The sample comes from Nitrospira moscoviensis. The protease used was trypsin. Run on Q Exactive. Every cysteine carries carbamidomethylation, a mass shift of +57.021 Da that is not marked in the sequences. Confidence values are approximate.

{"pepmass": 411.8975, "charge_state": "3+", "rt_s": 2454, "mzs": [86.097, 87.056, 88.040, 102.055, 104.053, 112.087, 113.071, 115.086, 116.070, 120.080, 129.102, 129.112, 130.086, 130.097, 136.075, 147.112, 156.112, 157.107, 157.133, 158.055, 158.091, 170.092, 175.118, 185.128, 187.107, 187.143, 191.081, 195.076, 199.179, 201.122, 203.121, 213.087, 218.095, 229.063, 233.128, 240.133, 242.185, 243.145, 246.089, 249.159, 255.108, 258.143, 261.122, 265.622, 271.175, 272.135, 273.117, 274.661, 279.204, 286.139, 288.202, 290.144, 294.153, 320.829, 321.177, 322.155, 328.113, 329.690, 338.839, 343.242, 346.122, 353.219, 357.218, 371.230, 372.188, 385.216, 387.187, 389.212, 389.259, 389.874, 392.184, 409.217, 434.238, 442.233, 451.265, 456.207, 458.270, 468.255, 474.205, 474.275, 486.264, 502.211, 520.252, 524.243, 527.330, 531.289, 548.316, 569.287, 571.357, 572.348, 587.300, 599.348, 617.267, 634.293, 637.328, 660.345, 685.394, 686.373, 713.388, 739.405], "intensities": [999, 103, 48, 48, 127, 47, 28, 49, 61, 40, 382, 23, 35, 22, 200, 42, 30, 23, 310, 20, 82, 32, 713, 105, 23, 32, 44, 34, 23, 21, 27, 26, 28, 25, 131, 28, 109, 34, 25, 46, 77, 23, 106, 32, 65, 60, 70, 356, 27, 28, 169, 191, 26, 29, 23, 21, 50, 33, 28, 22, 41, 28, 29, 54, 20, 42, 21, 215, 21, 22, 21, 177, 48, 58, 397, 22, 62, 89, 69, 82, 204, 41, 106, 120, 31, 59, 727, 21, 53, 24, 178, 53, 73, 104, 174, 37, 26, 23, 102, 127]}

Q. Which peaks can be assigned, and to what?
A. 175.12 = y1 +R; 288.20 = y2 +L; 451.27 = y3 +Y; 548.32 = y4 +P; 274.66 = y4++; 242.19 = b2 +LK; 371.23 = b3 +E; 587.30 = b5 +TD; 294.15 = b5++; 686.37 = b6 +V; 157.11 = y1-H2O; 158.09 = y1-NH3; 271.18 = y2-NH3; 434.24 = y3-NH3; 531.29 = y4-NH3; 353.22 = b3-H2O; 569.29 = b5-H2O; 233.13 = int PY-CO; 240.13 = int KE-H2O; 258.14 = int KE; 261.12 = int PY; 328.11 = int ETD-H2O; 346.12 = int ETD; 86.10 = immonium L/I; 88.04 = immonium D; 102.06 = immonium E; 112.09 = immonium R-NH3; 129.11 = immonium R; 136.08 = immonium Y

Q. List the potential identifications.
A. LKETDVPYLR (0.98)
Likely co-fragmented peptide: DRLTINMVDR (3+, m/z 411.55): 272.14 = b2; 290.14 = y2; 385.22 = b3; 389.21 = y3; 486.26 = b4; 520.25 = y4; 599.35 = b5; 634.29 = y5; 713.39 = b6